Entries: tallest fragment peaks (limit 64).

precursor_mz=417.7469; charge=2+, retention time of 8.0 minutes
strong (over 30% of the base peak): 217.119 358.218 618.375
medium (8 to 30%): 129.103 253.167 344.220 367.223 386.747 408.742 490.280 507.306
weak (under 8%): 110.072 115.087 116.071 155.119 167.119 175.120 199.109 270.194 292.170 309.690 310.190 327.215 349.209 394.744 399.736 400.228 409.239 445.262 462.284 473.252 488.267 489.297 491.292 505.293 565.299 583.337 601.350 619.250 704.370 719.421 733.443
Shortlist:
- LRGYKPT [95%]
Mods: none | Elemental formula: C38H63N11O10 | Explained intensity: 71% | Bonds covered: 5 of 6 | Protein match: Acetolactate synthase (SAMN02745219_01101, A0A1M6E5D1) | Protein positions: 178-184 | Measured neutral mass: 833.479 Da | Termini: one end was not made by the enzyme | Order not shown by the fragments: L1-R2
Interpreted peaks: 199.109 y2-H2O; 217.119 y2; 253.167 b2-NH3; 270.194 b2; 292.170 int YK; 309.690 b5(2+); 310.190 b3-NH3; 327.215 b3; 349.209 b6-H2O(2+); 358.218 b6(2+); 408.742 p-H2O(2+); 462.284 a4; 473.252 b4-NH3; 490.280 b4; 505.293 int RGYK; 565.299 y5; 601.350 b5-NH3; 618.375 b5; 704.370 y6-NH3

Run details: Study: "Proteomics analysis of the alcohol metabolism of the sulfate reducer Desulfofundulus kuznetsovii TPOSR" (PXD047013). The sample material stems from Desulfofundulus sp. TPOSR. The sample: strain: TPOSR (DSM 110707); genome: GCF_011393055.1; material: cells; treatment: methanol (20 mM) as electron donor; time: mid-exponential phase. The proteins had been digested by trypsin. Which instrument and fragmentation? Orbitrap Exploris 480 and HCD.